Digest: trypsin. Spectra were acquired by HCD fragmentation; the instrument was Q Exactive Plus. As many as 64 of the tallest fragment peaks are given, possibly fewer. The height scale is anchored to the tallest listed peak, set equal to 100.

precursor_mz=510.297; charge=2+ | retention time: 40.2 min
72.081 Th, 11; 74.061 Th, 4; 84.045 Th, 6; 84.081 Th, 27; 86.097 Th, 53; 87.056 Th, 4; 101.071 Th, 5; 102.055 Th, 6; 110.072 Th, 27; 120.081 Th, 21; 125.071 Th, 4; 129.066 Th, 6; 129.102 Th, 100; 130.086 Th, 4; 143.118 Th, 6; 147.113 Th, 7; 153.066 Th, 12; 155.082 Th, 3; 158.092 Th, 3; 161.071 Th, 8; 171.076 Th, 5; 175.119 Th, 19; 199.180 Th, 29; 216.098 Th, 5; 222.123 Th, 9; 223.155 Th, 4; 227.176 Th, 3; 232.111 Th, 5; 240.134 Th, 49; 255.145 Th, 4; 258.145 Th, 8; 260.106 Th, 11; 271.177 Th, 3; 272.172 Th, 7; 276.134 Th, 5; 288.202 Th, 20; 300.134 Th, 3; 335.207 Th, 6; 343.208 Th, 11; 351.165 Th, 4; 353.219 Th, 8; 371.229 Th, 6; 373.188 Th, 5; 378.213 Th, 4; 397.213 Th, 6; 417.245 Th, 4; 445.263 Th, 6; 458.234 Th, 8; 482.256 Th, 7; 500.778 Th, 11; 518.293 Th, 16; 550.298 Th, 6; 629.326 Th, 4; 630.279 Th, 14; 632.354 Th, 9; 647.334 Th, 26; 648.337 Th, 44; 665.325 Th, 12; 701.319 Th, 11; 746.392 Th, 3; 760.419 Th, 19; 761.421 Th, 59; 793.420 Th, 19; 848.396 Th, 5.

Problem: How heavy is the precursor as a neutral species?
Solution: Evaluating 2 × (m/z − 1.00728) gives 1018.579 Da.

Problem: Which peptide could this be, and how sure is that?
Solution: LIKDFQQK (confidence 95%)

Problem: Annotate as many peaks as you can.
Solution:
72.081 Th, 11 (none); 74.061 Th, 4 (none); 84.045 Th, 6 (imm(Q-NH3)); 84.081 Th, 27 (imm(K-NH3)); 86.097 Th, 53 (imm(L/I)); 87.056 Th, 4 (none); 101.071 Th, 5 (imm(Q)); 102.055 Th, 6 (none); 110.072 Th, 27 (none); 120.081 Th, 21 (imm(F)); 125.071 Th, 4 (none); 129.066 Th, 6 (none); 129.102 Th, 100 (y1-H2O); 130.086 Th, 4 (y1-NH3); 143.118 Th, 6 (none); 147.113 Th, 7 (y1); 153.066 Th, 12 (none); 155.082 Th, 3 (none); 158.092 Th, 3 (none); 161.071 Th, 8 (none); 171.076 Th, 5 (none); 175.119 Th, 19 (none); 199.180 Th, 29 (a2); 216.098 Th, 5 (none); 222.123 Th, 9 (none); 223.155 Th, 4 (none); 227.176 Th, 3 (b2); 232.111 Th, 5 (none); 240.134 Th, 49 (none); 255.145 Th, 4 (none); 258.145 Th, 8 (y2-NH3); 260.106 Th, 11 (none); 271.177 Th, 3 (none); 272.172 Th, 7 (none); 276.134 Th, 5 (none); 288.202 Th, 20 (none); 300.134 Th, 3 (none); 335.207 Th, 6 (none); 343.208 Th, 11 (none); 351.165 Th, 4 (none); 353.219 Th, 8 (none); 371.229 Th, 6 (none); 373.188 Th, 5 (none); 378.213 Th, 4 (none); 397.213 Th, 6 (y6^2); 417.245 Th, 4 (none); 445.263 Th, 6 (none); 458.234 Th, 8 (none); 482.256 Th, 7 (none); 500.778 Th, 11 (none); 518.293 Th, 16 (none); 550.298 Th, 6 (y4); 629.326 Th, 4 (none); 630.279 Th, 14 (none); 632.354 Th, 9 (none); 647.334 Th, 26 (none); 648.337 Th, 44 (none); 665.325 Th, 12 (y5); 701.319 Th, 11 (none); 746.392 Th, 3 (none); 760.419 Th, 19 (none); 761.421 Th, 59 (none); 793.420 Th, 19 (y6); 848.396 Th, 5 (none).

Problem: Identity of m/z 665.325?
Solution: What appears at m/z 665.325 is y5, namely the last 5 residues (DFQQK), charge 1+.

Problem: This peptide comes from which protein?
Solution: Neurabin-1 (Ppp1r9a, H3BJD6), residues 771 to 778.